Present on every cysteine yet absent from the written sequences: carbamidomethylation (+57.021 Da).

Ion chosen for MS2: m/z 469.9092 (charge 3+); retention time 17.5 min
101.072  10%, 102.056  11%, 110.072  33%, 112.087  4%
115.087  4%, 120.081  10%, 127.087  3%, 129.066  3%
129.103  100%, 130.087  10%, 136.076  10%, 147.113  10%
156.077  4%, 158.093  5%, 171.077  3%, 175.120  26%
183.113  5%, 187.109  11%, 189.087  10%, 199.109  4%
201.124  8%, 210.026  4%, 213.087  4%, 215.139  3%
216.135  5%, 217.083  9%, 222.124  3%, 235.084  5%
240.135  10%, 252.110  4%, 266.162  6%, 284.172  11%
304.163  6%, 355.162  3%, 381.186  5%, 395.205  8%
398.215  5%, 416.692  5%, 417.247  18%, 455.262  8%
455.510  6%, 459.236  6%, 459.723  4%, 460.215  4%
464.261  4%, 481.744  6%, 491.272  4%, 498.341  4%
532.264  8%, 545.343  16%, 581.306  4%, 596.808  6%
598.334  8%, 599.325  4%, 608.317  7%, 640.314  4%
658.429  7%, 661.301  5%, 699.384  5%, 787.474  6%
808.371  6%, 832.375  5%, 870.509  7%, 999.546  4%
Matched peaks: 175.120 y_1 | 304.163 y_2 | 417.247 y_3 | 545.343 y_4 | 658.429 y_5 | 787.474 y_6 | 596.808 y_9++ | 640.314 y_10++ | 216.135 b_2 | 158.093 y_1-NH3 | 870.509 y_7-CH4SO | 999.546 y_8-CH4SO | 608.317 y_10-CH4SO++ | 199.109 b_2-NH3 | 102.056 E immonium | 112.087 R-NH3 immonium
Possible sequences:
1) KSEEM[+15.9949]ELKLER	99%
Modified residues: oxidation on M5
Elemental formula: C58H102N16O22S
Error: -1.2 ppm
Bond coverage: 8 of 10
Stretches of unproven order: E3-M5

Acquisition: The sample was obtained from Homo sapiens. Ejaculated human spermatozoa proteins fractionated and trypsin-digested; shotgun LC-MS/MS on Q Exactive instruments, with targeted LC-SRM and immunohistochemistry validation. Sample conditions: material: ejaculated spermatozoa. The digestion used trypsin. Fragmentation = HCD.